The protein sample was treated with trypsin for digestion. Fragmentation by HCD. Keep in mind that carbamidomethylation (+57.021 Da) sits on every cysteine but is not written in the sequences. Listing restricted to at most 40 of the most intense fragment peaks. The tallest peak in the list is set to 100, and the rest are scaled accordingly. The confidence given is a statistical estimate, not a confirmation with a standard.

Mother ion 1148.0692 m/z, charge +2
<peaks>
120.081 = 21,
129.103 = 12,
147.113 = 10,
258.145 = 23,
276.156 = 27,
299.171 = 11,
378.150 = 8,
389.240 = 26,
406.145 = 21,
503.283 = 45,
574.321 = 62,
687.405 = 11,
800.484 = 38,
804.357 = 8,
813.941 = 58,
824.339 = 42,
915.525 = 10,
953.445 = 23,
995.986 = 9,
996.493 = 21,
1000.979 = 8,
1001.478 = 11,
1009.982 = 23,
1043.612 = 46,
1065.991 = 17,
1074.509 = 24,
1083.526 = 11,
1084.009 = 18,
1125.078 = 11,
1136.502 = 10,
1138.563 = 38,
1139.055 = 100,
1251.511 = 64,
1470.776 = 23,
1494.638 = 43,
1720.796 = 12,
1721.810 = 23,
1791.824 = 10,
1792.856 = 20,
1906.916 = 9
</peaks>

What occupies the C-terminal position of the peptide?
K (lysine).

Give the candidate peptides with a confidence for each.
{"CFVFDRPTNDKDLLANIEK": "highly likely, 90%"}

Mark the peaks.
- 147.113: y1
- 276.156: y2
- 389.240: y3
- 503.283: y4
- 574.321: y5
- 687.405: y6
- 800.484: y7
- 915.525: y8
- 1043.612: y9
- 1470.776: y13
- 813.941: y14(2+)
- 1906.916: b16
- 129.103: y1-H2O
- 258.145: y2-H2O
- 299.171: LAN internal
- 120.081: imm(F)

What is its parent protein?
Guanylate-binding protein 6 (GBP6, Q6ZN66), residues 233 to 251.